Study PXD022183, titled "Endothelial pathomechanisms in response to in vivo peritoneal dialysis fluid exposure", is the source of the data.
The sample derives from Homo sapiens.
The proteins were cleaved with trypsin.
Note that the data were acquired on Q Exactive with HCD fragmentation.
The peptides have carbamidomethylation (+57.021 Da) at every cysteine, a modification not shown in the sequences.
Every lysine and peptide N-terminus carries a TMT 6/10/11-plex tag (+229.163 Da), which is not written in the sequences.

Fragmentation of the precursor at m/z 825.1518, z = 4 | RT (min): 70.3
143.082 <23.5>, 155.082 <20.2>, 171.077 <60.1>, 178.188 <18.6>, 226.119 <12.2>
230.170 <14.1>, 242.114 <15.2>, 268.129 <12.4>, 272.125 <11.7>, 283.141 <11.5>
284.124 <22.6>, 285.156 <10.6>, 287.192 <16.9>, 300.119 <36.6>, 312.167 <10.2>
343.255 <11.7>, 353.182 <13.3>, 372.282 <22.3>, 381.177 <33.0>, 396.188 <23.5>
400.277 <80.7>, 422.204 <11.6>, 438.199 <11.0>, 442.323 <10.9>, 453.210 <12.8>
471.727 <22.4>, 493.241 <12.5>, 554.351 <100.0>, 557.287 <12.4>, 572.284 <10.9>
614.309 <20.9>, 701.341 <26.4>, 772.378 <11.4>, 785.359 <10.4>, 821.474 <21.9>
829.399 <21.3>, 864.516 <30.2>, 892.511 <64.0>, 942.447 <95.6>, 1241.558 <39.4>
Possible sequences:
* GLPGPP[Oxidation]GAP[Oxidation]GPQGFQGPPGEP[Oxidation]GEP[Oxidation]GASGPMGPR | 0.20
* GLPGPP[Oxidation]GAPGPQGFQGPP[Oxidation]GEP[Oxidation]GEP[Oxidation]GASGPMGPR | 0.15
Fragment matches (first sequence):
143.082 <23.5> (int(P[Oxidation]G-CO)), 155.082 <20.2> (int(PG)), 171.077 <60.1> (int(P[Oxidation]G)), 178.188 <18.6> (none), 226.119 <12.2> (int(PQ))
230.170 <14.1> (cleaved tag), 242.114 <15.2> (int(P[Oxidation]GA)), 268.129 <12.4> (int(GPP[Oxidation])), 272.125 <11.7> (none), 283.141 <11.5> (int(GPQ))
284.124 <22.6> (int(PGE)), 285.156 <10.6> (none), 287.192 <16.9> (b1), 300.119 <36.6> (int(GEP[Oxidation])), 312.167 <10.2> (y3-NH3)
343.255 <11.7> (none), 353.182 <13.3> (none), 372.282 <22.3> (a2), 381.177 <33.0> (int(PPGE)), 396.188 <23.5> (int(P[Oxidation]GPQ))
400.277 <80.7> (b2), 422.204 <11.6> (int(PGPP[Oxidation]G)), 438.199 <11.0> (none), 442.323 <10.9> (none), 453.210 <12.8> (int(P[Oxidation]GPQG))
471.727 <22.4> (y10++), 493.241 <12.5> (int(PGPP[Oxidation]GA)), 554.351 <100.0> (b4), 557.287 <12.4> (y5), 572.284 <10.9> (none)
614.309 <20.9> (y6), 701.341 <26.4> (y7), 772.378 <11.4> (y8), 785.359 <10.4> (none), 821.474 <21.9> (b7)
829.399 <21.3> (y9), 864.516 <30.2> (a8), 892.511 <64.0> (b8), 942.447 <95.6> (y10), 1241.558 <39.4> (y13)